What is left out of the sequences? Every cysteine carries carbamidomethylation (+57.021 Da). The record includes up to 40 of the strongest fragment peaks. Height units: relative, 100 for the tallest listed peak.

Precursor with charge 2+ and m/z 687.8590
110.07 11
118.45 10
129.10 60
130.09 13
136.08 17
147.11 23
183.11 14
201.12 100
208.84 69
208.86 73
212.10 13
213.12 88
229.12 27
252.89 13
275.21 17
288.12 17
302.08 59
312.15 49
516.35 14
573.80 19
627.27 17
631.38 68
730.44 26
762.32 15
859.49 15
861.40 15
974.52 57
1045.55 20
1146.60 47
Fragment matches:
mz,ion
147.11,y1+ +K
275.21,y2+ +K
516.35,y5+ +AAV
631.38,y6+ +N[Deamidated]
730.44,y7+ +V
859.49,y8+ +E
974.52,y9+ +D
1045.55,y10+ +A
1146.60,y11+ +T
573.80,y11++
229.12,b2+ +EV
129.10,y1-H2O+
130.09,y1-NH3+
312.15,b3-H2O+
627.27,b6-H2O+
201.12,a2+
288.12,internal-TAD
Interpretation: EVTADEVN[Deamidated]AAVKK, secure
Modifications: deamidation on N8
Elemental formula: C58H99N15O23
Matched intensity: 60%
Backbone bonds with an ion: 9 of 12
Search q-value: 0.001
Protein: Glyceraldehyde-3-phosphate dehydrogenase (BSQ49_03160, A0A3Q8CSH0)
Species: Liquorilactobacillus hordei
Observed mass: 1373.703 Da

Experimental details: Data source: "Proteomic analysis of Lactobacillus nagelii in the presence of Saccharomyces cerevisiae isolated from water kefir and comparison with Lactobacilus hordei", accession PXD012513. The peptides result from digestion with trypsin. The instrument in this experiment was Q Exactive HF; ions were fragmented by HCD.